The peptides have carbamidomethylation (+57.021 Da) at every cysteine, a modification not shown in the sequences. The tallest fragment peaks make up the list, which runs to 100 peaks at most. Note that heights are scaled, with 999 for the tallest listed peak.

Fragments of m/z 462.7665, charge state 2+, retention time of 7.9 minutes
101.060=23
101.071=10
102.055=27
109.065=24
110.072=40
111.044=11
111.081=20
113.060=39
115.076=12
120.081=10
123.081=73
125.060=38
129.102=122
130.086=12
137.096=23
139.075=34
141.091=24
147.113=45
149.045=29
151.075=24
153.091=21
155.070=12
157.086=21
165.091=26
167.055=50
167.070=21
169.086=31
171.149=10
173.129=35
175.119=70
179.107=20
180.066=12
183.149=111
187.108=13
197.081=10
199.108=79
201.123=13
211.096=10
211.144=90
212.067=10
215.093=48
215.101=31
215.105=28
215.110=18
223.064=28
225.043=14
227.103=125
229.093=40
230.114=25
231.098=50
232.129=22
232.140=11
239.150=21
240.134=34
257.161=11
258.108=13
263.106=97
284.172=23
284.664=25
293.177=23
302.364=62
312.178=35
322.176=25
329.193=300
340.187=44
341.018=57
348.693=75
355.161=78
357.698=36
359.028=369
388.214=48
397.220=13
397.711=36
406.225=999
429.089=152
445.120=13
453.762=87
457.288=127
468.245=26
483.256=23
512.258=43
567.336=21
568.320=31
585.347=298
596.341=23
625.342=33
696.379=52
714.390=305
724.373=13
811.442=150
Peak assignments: 175.12 -> y(1) +R | 232.14 -> y(2) +G | 329.19 -> y(3) +P | 457.29 -> y(4) +K | 585.35 -> y(5) +Q | 293.18 -> y(5) 2+ | 714.39 -> y(6) +E | 357.70 -> y(6) 2+ | 811.44 -> y(7) +P | 406.23 -> y(7) 2+ | 211.14 -> b(2) +LP | 340.19 -> b(3) +E | 468.25 -> b(4) +Q | 596.34 -> b(5) +K | 568.32 -> y(5)-NH3 | 284.66 -> y(5)-NH3 2+ | 696.38 -> y(6)-H2O | 348.69 -> y(6)-H2O 2+ | 397.22 -> y(7)-H2O 2+ | 397.71 -> y(7)-NH3 2+ | 322.18 -> b(3)-H2O | 183.15 -> a(2) | 453.76 -> prec-H2O 2+ | 199.11 -> internal PE-CO | 227.10 -> internal PE | 230.11 -> internal EQ-CO | 257.16 -> internal QK | 258.11 -> internal EQ | 355.16 -> internal PEQ | 483.26 -> internal PEQK | 101.07 -> imm(Q) | 102.06 -> imm(E)
Proposed peptide: LPEQKPGR (confidence 0.99)
Mods: none
Molecular formula: C40H69N13O12
Mass error: -0.5 ppm
Explained intensity: 60%
Cleavages seen: 7 of 7
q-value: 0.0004
Residues whose order the peaks leave open: none

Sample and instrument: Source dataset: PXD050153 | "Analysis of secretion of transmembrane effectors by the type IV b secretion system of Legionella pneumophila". Sample source (organism): Legionella pneumophila. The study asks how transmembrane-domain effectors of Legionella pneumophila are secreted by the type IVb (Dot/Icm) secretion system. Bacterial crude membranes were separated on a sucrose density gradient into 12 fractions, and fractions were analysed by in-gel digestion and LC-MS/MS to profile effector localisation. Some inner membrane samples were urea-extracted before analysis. Sucrose gradient membrane fractionation into 12 fractions, optional 8 M urea extraction, SDS-PAGE, in-gel trypsin/chymotrypsin digestion; Easy-nLC 1200 reversed phase 57 or 87 min gradient, Q Exactive HF data-dependent HCD. Digest: trypsin. Fragmentation used: HCD.